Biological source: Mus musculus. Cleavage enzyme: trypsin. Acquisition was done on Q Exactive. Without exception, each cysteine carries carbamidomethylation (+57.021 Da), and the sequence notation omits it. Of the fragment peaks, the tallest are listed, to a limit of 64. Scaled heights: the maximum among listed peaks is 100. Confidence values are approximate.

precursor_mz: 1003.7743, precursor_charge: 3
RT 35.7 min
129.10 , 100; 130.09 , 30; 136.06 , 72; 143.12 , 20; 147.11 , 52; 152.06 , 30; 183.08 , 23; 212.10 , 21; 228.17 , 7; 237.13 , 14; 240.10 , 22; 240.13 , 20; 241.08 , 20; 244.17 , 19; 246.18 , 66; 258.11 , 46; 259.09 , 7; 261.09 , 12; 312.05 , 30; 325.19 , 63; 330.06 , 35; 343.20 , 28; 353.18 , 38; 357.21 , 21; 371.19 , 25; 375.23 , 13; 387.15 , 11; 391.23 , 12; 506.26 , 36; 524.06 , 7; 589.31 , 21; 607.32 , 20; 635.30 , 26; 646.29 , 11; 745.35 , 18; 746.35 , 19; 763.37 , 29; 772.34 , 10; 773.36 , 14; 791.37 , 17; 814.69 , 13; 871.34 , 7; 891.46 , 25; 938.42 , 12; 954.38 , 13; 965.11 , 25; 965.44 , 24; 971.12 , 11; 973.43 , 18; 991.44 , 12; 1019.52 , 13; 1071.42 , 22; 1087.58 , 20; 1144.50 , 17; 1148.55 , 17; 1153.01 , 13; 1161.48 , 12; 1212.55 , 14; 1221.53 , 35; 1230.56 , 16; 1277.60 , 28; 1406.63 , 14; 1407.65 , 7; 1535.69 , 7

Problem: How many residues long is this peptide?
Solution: It contains 25 residues.

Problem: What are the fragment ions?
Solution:
* 147.11 = y1 +K
* 246.18 = y2 +V
* 375.23 = y3 +E
* 506.26 = y4 +M
* 635.30 = y5 +E
* 763.37 = y6 +Q
* 891.46 = y7 +K
* 1019.52 = y8 +Q
* 1148.55 = y9 +E
* 1277.60 = y10 +E
* 1406.63 = y11 +E
* 1535.69 = y12 +E
* 258.11 = b3 +EAG
* 371.19 = b4 +I
* 607.32 = b6 +VH
* 129.10 = y1-H2O
* 130.09 = y1-NH3
* 228.17 = y2-H2O
* 357.21 = y3-H2O
* 745.35 = y6-H2O
* 1153.01 = y19-H3PO4 2+
* 1221.53 = y20-H3PO4 2+
* 183.08 = b2-H2O
* 240.10 = b3-H2O
* 353.18 = b4-H2O
* 589.31 = b6-H2O
* 791.37 = b8-H3PO4
* 871.34 = b8-H2O
* 991.44 = b10-H3PO4
* 1071.42 = b10-H2O
* 343.20 = a4
* 971.12 = p-H3PO4 3+
* 237.13 = int VH
* 241.08 = int EE-H2O
* 259.09 = int EE
* 261.09 = int EM
* 387.15 = int EQE

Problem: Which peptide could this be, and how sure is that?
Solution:
* EAGIVHS[Phospho]DAEKEQEEEEQKQEMEVK	high

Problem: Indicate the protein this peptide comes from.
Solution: Pinin (Pnn, O35691), residues 340 to 364.

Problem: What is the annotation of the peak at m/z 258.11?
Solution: m/z 258.11 is labelled b3, which refers to the first 3 residues (EAG), charge 1+.

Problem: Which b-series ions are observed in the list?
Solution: b3, b4 and b6.

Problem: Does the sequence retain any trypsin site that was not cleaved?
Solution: Yes, 2: after K11 and K19.